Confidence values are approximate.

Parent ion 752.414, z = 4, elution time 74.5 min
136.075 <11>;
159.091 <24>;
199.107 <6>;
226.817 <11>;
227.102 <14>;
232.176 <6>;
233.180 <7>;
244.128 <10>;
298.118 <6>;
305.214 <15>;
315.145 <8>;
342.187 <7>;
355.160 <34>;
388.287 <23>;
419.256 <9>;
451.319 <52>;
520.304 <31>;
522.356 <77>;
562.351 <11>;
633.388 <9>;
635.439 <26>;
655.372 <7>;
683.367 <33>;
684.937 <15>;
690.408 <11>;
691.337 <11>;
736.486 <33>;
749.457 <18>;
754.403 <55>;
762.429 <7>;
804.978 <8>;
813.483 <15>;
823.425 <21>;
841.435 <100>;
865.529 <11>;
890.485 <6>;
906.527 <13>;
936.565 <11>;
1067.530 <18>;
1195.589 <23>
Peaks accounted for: 136.075 (imm Y); 159.091 (imm W); 199.107 (internal PE-CO); 227.102 (internal PE); 305.214 (tag ion); 315.145 (internal QW); 355.160 (internal PEQ); 419.256 (b1+); 451.319 (y1+); 520.304 (b2+); 522.356 (y2+); 562.351 (internal EK(+304.21)); 633.388 (internal EK(+304.21)A); 635.439 (y3+); 655.372 (a3+); 683.367 (b3+); 684.937 (y7++); 690.408 (internal QEK(+304.21)); 736.486 (y4+); 749.457 (y8++); 754.403 (b4+); 762.429 (internal EK(+304.21)AE); 804.978 (y9-NH3++); 813.483 (y9++); 823.425 (b5-H2O+); 841.435 (b5+); 865.529 (y5+); 906.527 (y10++); 936.565 (y6+); 1067.530 (b7+); 1195.589 (b8+)
Plausible peptides:
1. (+304.21)-NTYASPEQWQEK(+304.21)AETLAK(+304.21) [almost certain]
Modifications: a TMTpro tag on the N-terminus, a TMTpro tag on K12 and a TMTpro tag on K18
Calculated monoisotopic mass: 3005.6280 Da
Explained intensity: 90%
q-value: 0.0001

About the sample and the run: The protease here was trypsin. Instrument | Orbitrap Fusion Lumos.